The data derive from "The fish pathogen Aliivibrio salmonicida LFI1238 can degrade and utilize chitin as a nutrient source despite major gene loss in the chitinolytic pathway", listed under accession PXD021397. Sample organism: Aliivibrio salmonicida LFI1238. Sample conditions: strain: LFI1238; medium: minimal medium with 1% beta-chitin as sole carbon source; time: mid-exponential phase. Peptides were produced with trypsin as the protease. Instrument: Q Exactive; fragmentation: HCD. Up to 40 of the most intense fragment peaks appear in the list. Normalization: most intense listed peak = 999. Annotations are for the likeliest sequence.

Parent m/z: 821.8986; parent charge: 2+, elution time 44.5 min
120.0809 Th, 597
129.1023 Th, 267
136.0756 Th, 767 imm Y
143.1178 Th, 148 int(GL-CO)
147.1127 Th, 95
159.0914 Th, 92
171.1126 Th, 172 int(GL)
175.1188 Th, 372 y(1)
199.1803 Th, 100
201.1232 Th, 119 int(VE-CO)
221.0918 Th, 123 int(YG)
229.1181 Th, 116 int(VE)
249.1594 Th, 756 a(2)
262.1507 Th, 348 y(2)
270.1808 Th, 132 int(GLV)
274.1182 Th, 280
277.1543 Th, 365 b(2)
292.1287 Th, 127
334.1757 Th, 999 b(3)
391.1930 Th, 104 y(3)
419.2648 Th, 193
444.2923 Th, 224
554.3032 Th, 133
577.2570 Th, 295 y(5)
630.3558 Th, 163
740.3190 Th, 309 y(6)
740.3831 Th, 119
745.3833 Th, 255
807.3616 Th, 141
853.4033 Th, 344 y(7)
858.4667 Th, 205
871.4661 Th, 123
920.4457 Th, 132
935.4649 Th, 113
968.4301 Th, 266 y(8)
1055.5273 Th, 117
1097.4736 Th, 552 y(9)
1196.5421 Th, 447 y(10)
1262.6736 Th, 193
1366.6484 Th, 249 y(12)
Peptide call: LYGLVEDLYGEESR (very high, 99%)
Mods: none; Elemental formula: C73H111N17O26; Error: -3.6 ppm; Cleavages seen: 11 of 13; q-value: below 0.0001
Probable co-eluting peptide: YRDSVEGLQEDITDVWHLER (3+), giving y(4) 554.3032, y(5) 740.3831, b(7) 807.3616, b(8) 920.4457, y(8) 1055.5273